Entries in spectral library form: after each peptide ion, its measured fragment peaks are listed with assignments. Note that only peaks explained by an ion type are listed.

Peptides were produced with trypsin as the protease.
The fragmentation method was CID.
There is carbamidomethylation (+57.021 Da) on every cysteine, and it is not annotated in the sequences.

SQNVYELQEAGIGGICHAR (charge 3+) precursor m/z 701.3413
60.045,0.49 <a1>
86.095,0.39 <L/I immonium>
101.072,0.10 <Q immonium>
136.075,0.10 <Y immonium>
201.085,0.04 <internal-EA>
216.097,1.00 <b2>
258.106,0.09 <internal-QE>
293.112,0.09 <internal-YE>
313.112,0.10 <b3-NH3>
330.139,0.44 <b3>
377.177,0.05 <y7-NH3 2+>
383.215,0.04 <y3>
401.212,0.27 <a4>
429.206,0.21 <b4>
470.739,0.08 <y9 2+>
543.253,0.10 <y4>
562.277,0.08 <y11-NH3 2+>
570.786,0.11 <y11 2+>
656.326,0.05 <y5>
691.353,0.05 <y13 2+>
691.857,0.07 <y13 2+ iso1>
695.344,0.26 <precursor-H2O 3+>
695.661,0.16 <precursor-NH3 3+>
713.352,0.05 <y6>
721.323,0.07 <b6>
755.884,0.06 <y14 2+>
770.369,0.31 <y7>
837.399,0.57 <y15 2+>
883.462,0.06 <y8>
886.950,0.28 <y16 2+>
940.471,0.11 <y9>
943.964,0.24 <y17 2+>
944.459,0.47 <b8-H2O>
999.462,0.06 <y18-NH3 2+>
1011.512,0.10 <y10>
1140.568,0.05 <y11>
ID confidence: very strong